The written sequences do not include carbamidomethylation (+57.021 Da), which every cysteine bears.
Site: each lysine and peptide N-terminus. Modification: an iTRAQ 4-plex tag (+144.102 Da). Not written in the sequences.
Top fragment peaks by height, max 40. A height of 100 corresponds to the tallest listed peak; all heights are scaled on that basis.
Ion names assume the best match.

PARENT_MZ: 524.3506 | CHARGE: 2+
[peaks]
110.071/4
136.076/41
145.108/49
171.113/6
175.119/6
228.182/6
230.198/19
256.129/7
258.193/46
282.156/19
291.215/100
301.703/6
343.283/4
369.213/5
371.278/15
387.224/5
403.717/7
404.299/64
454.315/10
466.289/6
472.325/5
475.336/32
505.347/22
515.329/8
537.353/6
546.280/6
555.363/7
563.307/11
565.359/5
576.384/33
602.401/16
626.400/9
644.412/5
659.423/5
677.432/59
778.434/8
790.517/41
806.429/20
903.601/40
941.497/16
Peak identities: 291.215 y1 +K; 404.299 y2 +L; 475.336 y3 +A; 576.384 y4 +T; 677.432 y5 +T; 790.517 y6 +I; 258.193 b1 +L; 371.278 b2 +I; 472.325 b3 +T; 644.412 b5 +TA; 659.423 y5-H2O; 454.315 b3-H2O; 555.363 b4-H2O; 626.400 b5-H2O; 230.198 a1; 343.283 a2; 387.224 int ITTA; 145.108 intact tag
Best match: LITTALK
Confidence: uncertain
Also possible: ILTTALK - outside chance
The sequence fits with Ile and with Leu.
Measured neutral mass: 1046.687 Da

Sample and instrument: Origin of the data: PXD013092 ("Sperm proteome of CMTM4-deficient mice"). The analysed material came from Mus musculus. Conditions of this sample: material: sperm; itraq mix: Cmtm4 knockout and wild type. The enzyme used for digestion was trypsin. MS/MS acquired on Q Exactive.